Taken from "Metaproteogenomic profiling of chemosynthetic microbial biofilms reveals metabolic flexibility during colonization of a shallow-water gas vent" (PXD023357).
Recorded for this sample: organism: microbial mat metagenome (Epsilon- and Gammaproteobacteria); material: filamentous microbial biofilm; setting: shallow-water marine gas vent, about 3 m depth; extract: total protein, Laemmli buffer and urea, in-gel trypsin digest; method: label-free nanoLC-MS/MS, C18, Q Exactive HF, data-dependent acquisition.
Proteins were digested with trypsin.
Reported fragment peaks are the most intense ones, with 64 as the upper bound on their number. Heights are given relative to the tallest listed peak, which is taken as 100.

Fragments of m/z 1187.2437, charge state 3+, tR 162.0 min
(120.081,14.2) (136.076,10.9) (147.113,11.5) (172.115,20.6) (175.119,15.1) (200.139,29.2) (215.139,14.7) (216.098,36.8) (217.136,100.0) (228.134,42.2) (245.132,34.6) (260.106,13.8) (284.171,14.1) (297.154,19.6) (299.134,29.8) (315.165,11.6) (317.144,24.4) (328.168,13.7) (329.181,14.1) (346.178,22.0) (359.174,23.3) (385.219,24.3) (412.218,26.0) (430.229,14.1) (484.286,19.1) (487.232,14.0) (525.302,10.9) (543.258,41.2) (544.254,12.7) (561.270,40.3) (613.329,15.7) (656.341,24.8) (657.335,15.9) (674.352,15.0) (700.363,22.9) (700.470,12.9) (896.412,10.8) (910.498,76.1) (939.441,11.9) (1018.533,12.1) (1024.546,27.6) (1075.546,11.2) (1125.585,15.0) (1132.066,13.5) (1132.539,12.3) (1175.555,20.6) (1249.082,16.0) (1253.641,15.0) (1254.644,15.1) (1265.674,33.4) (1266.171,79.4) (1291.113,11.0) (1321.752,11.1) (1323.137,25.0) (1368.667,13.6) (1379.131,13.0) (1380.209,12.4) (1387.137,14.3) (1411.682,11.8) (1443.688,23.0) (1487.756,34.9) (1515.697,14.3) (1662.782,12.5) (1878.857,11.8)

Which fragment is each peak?
147.113 [y1], 284.171 [y2], 385.219 [y3], 484.286 [y4], 613.329 [y5], 700.363 [y6], 910.498 [y8], 1024.546 [y9], 1125.585 [y10], 1253.641 [y11], 1368.667 [y12], 1515.697 [y13], 1662.782 [y14], 939.441 [y16^2], 1175.555 [y21^2], 1249.082 [y22^2], 1387.137 [y24^2], 1443.688 [y25^2], 245.132 [b2], 346.178 [b3], 561.270 [b5], 674.352 [b6], 1411.682 [y25-CH4SO^2], 328.168 [b3-H2O], 543.258 [b5-H2O], 656.341 [b6-H2O], 657.335 [b6-NH3], 217.136 [a2], 215.139 [IT internal], 216.098 [TN internal], 299.134 [TNT-H2O internal], 317.144 [TNT internal], 329.181 [ITN internal], 412.218 [NPLS internal], 430.229 [ITNT internal], 120.081 [imm. F], 1254.644 [y11 isotope]

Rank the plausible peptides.
* MITNTILEFFSSGQLSQFM(ox)DQTNPLSEVTHK [99%]